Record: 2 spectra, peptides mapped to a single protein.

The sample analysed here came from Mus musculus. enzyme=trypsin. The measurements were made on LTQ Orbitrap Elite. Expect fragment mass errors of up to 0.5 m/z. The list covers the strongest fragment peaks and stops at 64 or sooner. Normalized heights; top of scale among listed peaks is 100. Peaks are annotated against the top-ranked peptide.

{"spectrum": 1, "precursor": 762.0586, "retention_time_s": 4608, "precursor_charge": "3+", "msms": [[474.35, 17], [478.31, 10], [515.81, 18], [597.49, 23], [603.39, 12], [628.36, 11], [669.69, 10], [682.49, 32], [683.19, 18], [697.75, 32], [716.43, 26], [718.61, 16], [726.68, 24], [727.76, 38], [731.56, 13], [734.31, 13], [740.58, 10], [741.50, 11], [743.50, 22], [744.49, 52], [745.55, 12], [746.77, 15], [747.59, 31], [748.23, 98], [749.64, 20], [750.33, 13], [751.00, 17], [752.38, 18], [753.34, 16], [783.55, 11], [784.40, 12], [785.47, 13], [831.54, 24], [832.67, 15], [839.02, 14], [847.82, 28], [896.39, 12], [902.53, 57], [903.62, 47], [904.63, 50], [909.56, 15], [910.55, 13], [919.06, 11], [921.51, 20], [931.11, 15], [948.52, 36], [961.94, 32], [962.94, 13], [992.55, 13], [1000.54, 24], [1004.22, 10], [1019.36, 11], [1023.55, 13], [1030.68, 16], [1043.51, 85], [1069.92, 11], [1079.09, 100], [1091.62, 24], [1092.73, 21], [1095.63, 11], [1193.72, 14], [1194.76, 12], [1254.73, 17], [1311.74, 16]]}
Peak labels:
m/z 474.35: y3 +WLR
m/z 603.39: y4 +E
m/z 716.43: y5 +L
m/z 831.54: y6 +D
m/z 902.53: y7 +A
m/z 1030.68: y8 +K
m/z 515.81: y8^2+
m/z 1193.72: y9 +Y
m/z 597.49: y9^2+
m/z 682.49: y11^2+ +AV
m/z 783.55: y13^2+ +SD
m/z 847.82: y14^2+ +Q
m/z 961.94: y16^2+ +DL
m/z 1043.51: y17^2+ +Y
m/z 478.31: b4
m/z 921.51: b8
m/z 992.55: b9 +A
m/z 1091.62: b10 +V
m/z 1254.73: b11 +Y
m/z 727.76: b13^2+ +KA
m/z 718.61: b13-H2O^2+
m/z 832.67: y6 isotope
m/z 1092.73: b10 isotope
m/z 1194.76: y9 isotope
Top candidate: KAYDLQSDAVYKADLEWLR [confident]

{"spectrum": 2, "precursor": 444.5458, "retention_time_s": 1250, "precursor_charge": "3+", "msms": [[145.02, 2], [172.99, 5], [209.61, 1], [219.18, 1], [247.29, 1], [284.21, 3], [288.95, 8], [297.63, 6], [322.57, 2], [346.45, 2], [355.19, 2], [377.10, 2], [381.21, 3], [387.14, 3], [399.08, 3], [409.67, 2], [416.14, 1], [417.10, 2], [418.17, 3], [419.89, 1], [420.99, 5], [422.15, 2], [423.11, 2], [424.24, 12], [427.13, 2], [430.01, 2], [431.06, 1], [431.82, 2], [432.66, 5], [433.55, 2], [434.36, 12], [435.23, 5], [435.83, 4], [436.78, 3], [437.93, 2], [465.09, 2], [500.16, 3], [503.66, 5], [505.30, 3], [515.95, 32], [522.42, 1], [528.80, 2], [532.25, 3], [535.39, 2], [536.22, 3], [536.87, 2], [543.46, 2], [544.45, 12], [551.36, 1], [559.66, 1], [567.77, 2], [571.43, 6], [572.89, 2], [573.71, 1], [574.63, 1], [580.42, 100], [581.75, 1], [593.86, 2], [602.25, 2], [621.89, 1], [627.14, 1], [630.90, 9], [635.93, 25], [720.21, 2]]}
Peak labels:
m/z 434.36: y7^2+
m/z 515.95: y8^2+ +Y
m/z 580.42: y9^2+ +E
m/z 630.90: y10^2+ +T
m/z 172.99: b2 +AT
m/z 536.22: b5 +EYA
m/z 145.02: a2
Top candidate: ATEYASDQKYR [confident]

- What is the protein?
  Nebulin (Neb, A0A571BF58).